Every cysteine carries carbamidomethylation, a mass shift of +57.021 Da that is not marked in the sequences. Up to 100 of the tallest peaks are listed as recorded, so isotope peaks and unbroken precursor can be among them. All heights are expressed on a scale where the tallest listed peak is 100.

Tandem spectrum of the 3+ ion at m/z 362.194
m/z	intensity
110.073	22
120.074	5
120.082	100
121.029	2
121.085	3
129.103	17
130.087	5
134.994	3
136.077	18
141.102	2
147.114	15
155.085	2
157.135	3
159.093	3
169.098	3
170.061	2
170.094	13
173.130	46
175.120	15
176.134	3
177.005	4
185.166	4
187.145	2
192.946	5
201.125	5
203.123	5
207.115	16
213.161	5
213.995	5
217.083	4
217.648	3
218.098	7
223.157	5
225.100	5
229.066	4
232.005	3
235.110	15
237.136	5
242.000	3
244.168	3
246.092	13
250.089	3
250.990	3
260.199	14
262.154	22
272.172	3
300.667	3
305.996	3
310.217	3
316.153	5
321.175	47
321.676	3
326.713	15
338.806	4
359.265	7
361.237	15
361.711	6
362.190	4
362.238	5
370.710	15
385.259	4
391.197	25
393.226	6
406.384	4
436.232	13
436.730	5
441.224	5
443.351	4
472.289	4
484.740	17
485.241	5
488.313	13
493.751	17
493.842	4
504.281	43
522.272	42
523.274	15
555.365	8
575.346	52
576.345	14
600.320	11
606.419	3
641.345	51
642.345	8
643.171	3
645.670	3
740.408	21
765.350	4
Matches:
- VNMVHIESR	secure
Elemental formula: C45H77N15O14S | Explained intensity: 32% | Backbone bonds with an ion: 7 of 8 | Organism: Homo sapiens
Fragment ions: 110.07 is H immonium; 175.12 is y1; 262.15 is y2; 321.18 is y5 2+; 321.68 is y5 2+ isotope; 370.71 is y6 2+; 391.20 is y3; 436.23 is y7 2+; 436.73 is y7 2+ isotope; 484.74 is y8-NH3 2+; 485.24 is y8-NH3 2+ isotope; 504.28 is y4; 641.35 is y5; 642.35 is y5 isotope; 740.41 is y6

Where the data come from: The material is from Homo sapiens. The digest was prepared with trypsin. Fragmentation | HCD.